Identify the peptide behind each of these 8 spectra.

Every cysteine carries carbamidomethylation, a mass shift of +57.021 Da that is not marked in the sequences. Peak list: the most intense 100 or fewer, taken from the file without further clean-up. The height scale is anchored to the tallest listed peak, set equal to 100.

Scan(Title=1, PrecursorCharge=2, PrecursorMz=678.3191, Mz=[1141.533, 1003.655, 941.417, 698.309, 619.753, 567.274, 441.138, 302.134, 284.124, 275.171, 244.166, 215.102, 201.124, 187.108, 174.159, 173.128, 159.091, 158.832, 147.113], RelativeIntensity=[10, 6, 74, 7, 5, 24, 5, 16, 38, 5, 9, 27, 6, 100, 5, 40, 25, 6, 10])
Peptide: DVSIGWMYEGAK [0.99]
PTMs: none
Precursor mass error: +0.7 ppm
Matched intensity: 81%
Cleavages seen: 6 of 11
Fragment matches: 187.108 -> a2, 941.417 -> y8, 284.124 -> b3-H2O, 215.102 -> b2, 159.091 -> imm W, 567.274 -> y5, 302.134 -> b3, 1141.533 -> y10, 147.113 -> y1, 201.124 -> y2-NH3, 275.171 -> y3

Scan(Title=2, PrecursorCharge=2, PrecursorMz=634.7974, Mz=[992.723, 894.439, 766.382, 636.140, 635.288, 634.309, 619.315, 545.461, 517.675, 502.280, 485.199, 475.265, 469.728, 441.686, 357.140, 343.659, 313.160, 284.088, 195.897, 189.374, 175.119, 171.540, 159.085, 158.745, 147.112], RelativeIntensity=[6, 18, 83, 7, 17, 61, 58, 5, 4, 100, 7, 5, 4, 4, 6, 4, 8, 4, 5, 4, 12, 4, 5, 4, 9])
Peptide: GDTTQFGSQTAR [0.90]
PTMs: none
Precursor mass error: +0.8 ppm
Matched intensity: 43%
Cleavages seen: 5 of 11
Fragment matches: 766.382 -> y7, 619.315 -> y6, 894.439 -> y8, 175.119 -> y1, 485.199 -> b5-H2O, 357.140 -> b4-H2O, 475.265 -> y4

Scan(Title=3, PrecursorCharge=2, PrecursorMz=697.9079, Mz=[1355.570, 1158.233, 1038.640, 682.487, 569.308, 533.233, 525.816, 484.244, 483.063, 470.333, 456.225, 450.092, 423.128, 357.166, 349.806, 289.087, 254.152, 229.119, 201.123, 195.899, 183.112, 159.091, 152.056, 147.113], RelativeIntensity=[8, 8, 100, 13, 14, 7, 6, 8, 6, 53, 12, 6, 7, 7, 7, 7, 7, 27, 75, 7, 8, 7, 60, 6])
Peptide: DLQPMQVLPLLK [0.90]
PTMs: none
Precursor mass error: +0.7 ppm
Matched intensity: 61%
Cleavages seen: 5 of 11
Fragment matches: 1038.640 -> y9, 201.123 -> a2, 470.333 -> y4, 229.119 -> b2, 682.487 -> y6, 456.225 -> PMQV internal, 147.113 -> y1

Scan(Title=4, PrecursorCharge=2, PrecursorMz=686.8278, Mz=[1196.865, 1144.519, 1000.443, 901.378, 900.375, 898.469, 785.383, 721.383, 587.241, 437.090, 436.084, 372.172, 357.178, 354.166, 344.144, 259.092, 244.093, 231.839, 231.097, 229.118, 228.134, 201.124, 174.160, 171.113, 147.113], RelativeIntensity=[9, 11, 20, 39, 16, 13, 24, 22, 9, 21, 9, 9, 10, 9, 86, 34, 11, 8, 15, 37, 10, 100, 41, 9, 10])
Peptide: DLDMLLM[+15.9949]QSYK [0.99]
PTMs: oxidation on M7
Precursor mass error: -0.3 ppm
Matched intensity: 50%
Cleavages seen: 5 of 10
Fragment matches: 201.124 -> a2, 344.144 -> b3, 229.118 -> b2, 785.383 -> y6, 721.383 -> y6-CH4SO, 898.469 -> y7, 147.113 -> y1

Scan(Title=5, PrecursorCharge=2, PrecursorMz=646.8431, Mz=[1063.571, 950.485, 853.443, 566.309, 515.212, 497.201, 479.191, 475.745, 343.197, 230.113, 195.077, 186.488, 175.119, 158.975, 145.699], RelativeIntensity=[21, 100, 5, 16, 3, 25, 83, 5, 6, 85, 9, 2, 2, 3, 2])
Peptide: TQLPTWPFFR [0.99]
PTMs: none
Precursor mass error: +0.2 ppm
Matched intensity: 65%
Cleavages seen: 5 of 9
Fragment matches: 950.485 -> y7, 230.113 -> b2, 1063.571 -> y8, 566.309 -> y4, 343.197 -> b3, 853.443 -> y6, 475.745 -> y7++, 175.119 -> y1

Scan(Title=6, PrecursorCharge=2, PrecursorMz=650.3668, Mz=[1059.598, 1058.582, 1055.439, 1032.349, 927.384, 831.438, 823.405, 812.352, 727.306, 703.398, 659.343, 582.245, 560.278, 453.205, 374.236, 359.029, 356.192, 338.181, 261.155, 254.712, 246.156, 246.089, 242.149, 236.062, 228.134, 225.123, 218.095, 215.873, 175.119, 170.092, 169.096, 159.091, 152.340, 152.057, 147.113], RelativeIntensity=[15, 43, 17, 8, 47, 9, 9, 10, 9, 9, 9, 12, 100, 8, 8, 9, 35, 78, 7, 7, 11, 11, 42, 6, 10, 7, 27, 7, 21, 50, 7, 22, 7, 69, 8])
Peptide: IQNIQDTILNK [0.99]
PTMs: none
Precursor mass error: -0.3 ppm
Matched intensity: 32%
Cleavages seen: 6 of 10
Fragment matches: 338.181 -> b3-H2O, 1058.582 -> y9, 242.149 -> b2, 356.192 -> b3, 703.398 -> y6, 147.113 -> y1, 374.236 -> y3, 225.123 -> b2-NH3, 261.155 -> y2

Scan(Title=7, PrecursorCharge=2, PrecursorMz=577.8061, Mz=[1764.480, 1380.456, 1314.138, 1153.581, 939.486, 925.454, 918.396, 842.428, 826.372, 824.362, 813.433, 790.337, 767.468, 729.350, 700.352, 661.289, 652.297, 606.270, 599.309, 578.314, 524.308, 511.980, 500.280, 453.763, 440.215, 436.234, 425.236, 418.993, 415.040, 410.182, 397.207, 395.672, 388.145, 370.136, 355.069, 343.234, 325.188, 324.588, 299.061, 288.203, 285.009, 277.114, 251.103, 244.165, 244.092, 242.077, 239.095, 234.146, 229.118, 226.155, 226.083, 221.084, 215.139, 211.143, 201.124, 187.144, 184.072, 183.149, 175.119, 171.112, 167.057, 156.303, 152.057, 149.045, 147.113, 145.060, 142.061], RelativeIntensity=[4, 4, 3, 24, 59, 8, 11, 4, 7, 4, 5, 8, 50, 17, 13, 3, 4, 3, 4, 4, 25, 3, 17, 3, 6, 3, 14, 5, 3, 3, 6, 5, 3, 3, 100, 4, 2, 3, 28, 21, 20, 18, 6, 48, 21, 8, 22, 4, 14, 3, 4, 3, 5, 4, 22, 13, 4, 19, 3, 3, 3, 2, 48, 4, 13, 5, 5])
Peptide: GSDQPVDLVPK [0.99]
PTMs: none
Precursor mass error: -0.2 ppm
Matched intensity: 17%
Cleavages seen: 5 of 10
Fragment matches: 767.468 -> y7, 244.165 -> y2, 147.113 -> y1, 242.077 -> b3-H2O, 145.060 -> b2, 343.234 -> y3, 388.145 -> b4, 370.136 -> b4-H2O, 226.155 -> y2-H2O

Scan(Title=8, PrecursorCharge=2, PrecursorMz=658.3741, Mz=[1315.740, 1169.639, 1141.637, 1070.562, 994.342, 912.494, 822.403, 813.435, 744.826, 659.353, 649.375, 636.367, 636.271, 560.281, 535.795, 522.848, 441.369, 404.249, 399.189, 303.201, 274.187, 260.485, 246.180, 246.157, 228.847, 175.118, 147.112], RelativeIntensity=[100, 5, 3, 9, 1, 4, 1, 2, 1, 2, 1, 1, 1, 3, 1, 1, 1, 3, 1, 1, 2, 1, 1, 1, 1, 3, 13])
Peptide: LSVREPMVTGVK [0.90]
PTMs: none
Precursor mass error: +0.5 ppm
Matched intensity: 85%
Cleavages seen: 4 of 11
Fragment matches: 1315.740 -> parent, 147.112 -> y1, 1070.562 -> b10, 1169.639 -> b11, 912.494 -> b8, 1141.637 -> a11, 404.249 -> y4, 303.201 -> y3, 246.180 -> y2

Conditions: The material is from Caenorhabditis elegans. The proteins were cleaved with trypsin. Acquired on Q Exactive. Note that fragments of known charge are reported as if singly charged.